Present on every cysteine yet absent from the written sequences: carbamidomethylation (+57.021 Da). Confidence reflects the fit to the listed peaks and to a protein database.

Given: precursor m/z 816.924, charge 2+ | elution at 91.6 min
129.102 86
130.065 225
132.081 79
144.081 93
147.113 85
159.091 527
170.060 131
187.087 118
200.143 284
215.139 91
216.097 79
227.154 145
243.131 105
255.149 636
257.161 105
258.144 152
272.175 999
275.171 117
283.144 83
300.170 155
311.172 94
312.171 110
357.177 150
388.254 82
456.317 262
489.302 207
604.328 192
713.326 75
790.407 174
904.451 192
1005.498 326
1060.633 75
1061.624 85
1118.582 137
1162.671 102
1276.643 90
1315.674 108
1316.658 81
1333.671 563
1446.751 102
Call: WLGGTLTNWDTIQK
Confidence: 99%
Mods: none; Molecular formula: C75H113N19O22; Monoisotopic mass: 1631.8308 Da; Intensity explained: 59%; Bonds covered: 12 of 13; Protein's organism: Streptococcus mutans; Observed mass: 1631.833 Da; Order not shown by the fragments: G4-T5
Identified fragments: {"y1-18": 129.102, "y1": 147.113, "imm W": 159.091, "int(TL)": 215.139, "int(TN)": 216.097, "y2-18": 257.161, "y2-17": 258.144, "a2": 272.175, "y2": 275.171, "b2": 300.170, "y3": 388.254, "y4": 489.302, "y5": 604.328, "y6": 790.407, "y7": 904.451, "y8": 1005.498, "y9": 1118.582, "y11": 1276.643, "y12": 1333.671, "y13": 1446.751}

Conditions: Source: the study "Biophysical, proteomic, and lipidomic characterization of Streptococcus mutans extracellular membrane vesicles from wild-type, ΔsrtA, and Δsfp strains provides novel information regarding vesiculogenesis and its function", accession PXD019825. The biological material was derived from Streptococcus mutans serotype C. Recorded for this sample: material: cytoplasmic membrane; medium: Terleckyj defined medium; genotype: srtA deletion. The protein sample was treated with trypsin for digestion. The mass spectrometer used for acquisition was Q Exactive HF.